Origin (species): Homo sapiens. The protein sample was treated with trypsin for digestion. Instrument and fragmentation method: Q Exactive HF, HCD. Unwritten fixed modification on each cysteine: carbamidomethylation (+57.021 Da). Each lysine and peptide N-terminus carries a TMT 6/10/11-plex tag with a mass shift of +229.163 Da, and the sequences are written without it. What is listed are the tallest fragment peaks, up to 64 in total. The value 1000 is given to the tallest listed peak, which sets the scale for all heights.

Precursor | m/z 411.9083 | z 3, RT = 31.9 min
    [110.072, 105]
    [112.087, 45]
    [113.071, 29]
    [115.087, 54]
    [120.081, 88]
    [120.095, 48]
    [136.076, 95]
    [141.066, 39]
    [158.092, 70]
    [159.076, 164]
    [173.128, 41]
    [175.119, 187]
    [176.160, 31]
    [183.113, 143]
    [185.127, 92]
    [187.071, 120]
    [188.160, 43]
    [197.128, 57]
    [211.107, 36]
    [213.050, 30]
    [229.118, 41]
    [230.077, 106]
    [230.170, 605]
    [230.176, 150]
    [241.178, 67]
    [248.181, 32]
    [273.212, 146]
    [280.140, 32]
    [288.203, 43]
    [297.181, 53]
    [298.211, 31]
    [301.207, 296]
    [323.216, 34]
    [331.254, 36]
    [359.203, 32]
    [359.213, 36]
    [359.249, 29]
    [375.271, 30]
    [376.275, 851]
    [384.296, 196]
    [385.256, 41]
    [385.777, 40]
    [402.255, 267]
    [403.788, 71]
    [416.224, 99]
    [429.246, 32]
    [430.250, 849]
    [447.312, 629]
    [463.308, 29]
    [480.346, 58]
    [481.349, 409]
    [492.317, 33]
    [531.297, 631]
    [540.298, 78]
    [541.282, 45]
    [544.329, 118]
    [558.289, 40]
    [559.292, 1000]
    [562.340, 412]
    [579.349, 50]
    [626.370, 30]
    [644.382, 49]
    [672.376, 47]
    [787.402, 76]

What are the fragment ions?
559.292 is b3 | 376.275 is y1 | 430.250 is b2 | 531.297 is a3 | 447.312 is y2 | 230.170 is intact tag | 562.340 is y3 | 301.207 is b1 | 402.255 is a2 | 159.076 is DA-CO internal | 273.212 is a1 | 187.071 is DA internal | 544.329 is y3-H2O | 787.402 is b5 | 644.382 is a4 | 672.376 is b4 | 541.282 is b3-H2O | 229.118 is ID internal | 359.249 is y1-NH3

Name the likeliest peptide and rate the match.
- AEEIDAK | 99%